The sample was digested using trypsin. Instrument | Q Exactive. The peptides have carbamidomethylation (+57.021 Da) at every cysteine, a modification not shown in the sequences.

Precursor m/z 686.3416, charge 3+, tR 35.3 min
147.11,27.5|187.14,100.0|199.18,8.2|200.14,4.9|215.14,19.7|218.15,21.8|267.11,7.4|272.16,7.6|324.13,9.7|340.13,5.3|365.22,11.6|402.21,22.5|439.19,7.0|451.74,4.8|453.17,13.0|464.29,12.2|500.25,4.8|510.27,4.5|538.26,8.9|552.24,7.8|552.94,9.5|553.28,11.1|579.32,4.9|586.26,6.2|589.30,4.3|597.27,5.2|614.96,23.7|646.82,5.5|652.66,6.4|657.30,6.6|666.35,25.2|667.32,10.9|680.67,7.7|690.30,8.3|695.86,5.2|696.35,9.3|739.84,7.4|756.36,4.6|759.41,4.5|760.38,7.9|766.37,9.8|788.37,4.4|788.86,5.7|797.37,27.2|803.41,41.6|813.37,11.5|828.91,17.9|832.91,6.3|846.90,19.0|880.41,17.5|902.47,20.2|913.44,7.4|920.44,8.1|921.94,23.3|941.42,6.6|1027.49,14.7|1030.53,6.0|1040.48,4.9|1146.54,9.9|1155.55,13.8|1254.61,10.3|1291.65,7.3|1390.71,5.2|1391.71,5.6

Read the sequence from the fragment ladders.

The precursor appears at m/z 686.3416 with charge 3+; its neutral mass is 2056.003 Da.

Start at 19.018 (water plus a proton) and follow the y series from the C-terminus:
y1 147.11: +128.09 = K
y2 218.15: +71.04 = A
y3 365.22: +147.07 = F
y4 464.29: +99.07 = V
y5 579.32: +115.03 = D
y7 803.41: +224.09 = a gap that could be H + S
y8 902.47: +99.06 = V
y9 1030.53: +128.06 = Q
y11 1291.65: +261.12 = a gap that could be F + N
y12 1390.71: +99.06 = V
End of the y ladder to MH+: 666.30 = a gap of unknown composition

From the N-terminus, the b series, with one proton (1.007) as its origin:
b2 215.14: +214.13 = a gap that could be L/I + T
b3 272.16: +57.02 = G
b5 538.26: +266.10 = a gap that could be E + H
b7 766.37: +228.11 = a gap that could be D + L/I, or E + V, or M + P
b8 880.41: +114.04 = N
b9 1027.49: +147.08 = F
b10 1155.55: +128.06 = Q
b11 1254.61: +99.06 = V

Between the cleavages of b 538.26 and y 1390.71, by the precursor mass: 129.05 = E

Putting the steps together: [gap 214.13]G[gap 266.10]EVNFQV[gap 224.09]DVFAK. This is not a full sequence.

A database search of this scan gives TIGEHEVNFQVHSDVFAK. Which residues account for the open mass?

The gap of 214.13 is TI, calculated 214.132.
The gap of 266.10 is EH, calculated 266.102.
The gap of 224.09 is HS, calculated 224.091.
Peptide mass: 2056.001 Da (calculated).

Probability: 0.99
Assigned peaks:
147.11 y_1
187.14 a_2
200.14 y_2-18
215.14 b_2
218.15 y_2
267.11 internal-EH
272.16 b_3
324.13 internal-GEH
340.13 internal-HSD
365.22 y_3
402.21 y_7^2+
439.19 internal-VHSD
451.74 y_8^2+
453.17 internal-GEHE
464.29 y_4
510.27 a_5
538.26 b_5
579.32 y_5
589.30 y_10^2+
614.96 y_16^3+
652.66 y_17^3+
680.67 prec-17^3+
695.86 y_12^2+
760.38 y_13^2+
766.37 b_7
788.37 b_14-18^2+
788.86 b_14-17^2+
797.37 b_14^2+
803.41 y_7
828.91 y_14^2+
846.90 b_15^2+
880.41 b_8
902.47 y_8
913.44 y_16-17^2+
920.44 b_16^2+
921.94 y_16^2+
1027.49 b_9
1030.53 y_9
1155.55 b_10
1254.61 b_11
1291.65 y_11
1390.71 y_12
1391.71 y_12 M+1